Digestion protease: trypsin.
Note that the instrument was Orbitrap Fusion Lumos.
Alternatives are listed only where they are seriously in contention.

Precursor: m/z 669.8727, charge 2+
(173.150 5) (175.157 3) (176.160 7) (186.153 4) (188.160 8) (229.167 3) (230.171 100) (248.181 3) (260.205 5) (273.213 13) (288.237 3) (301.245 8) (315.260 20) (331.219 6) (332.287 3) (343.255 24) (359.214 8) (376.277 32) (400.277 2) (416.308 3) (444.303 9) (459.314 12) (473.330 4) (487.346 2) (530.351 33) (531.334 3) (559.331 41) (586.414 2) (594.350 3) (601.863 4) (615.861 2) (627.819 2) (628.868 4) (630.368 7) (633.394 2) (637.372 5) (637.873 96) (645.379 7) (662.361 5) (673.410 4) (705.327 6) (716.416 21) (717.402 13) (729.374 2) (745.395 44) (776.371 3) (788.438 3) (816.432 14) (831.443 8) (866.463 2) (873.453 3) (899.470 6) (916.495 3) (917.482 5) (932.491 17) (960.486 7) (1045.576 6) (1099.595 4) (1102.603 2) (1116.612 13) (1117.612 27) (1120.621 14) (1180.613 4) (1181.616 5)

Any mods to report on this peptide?
Modified: yes (a TMT 6/10/11-plex tag on the N-terminus, oxidation on M7 and a TMT 6/10/11-plex tag on K8).

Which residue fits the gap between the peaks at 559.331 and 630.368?
The two peaks differ by 71.037; this matches alanine (A), residue mass 71.037.

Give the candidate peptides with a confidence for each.
[+229.1629]-LTDADAM[+15.9949]K[+229.1629] (99%)

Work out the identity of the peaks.
y1: 376.28
y3: 594.35
b1: 343.26
b2: 444.30
b3: 559.33
b4: 630.37
b5: 745.40
b6: 816.43
y2-CH4SO: 459.31
y3-CH4SO: 530.35
y4-CH4SO: 645.38
y5-CH4SO: 716.42
y6-CH4SO: 831.44
y7-CH4SO: 932.49
b7-CH4SO: 899.47
a1: 315.26
a2: 416.31
a3: 531.33
a5: 717.40
a6: 788.44
p-CH4SO^2+: 637.87
intact tag: 230.17

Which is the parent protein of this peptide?
ATP synthase F(1) complex subunit alpha, mitochondrial (Atp5f1a, Q03265), residues 263 to 270.

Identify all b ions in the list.
b1, b2, b3, b4, b5 and b6.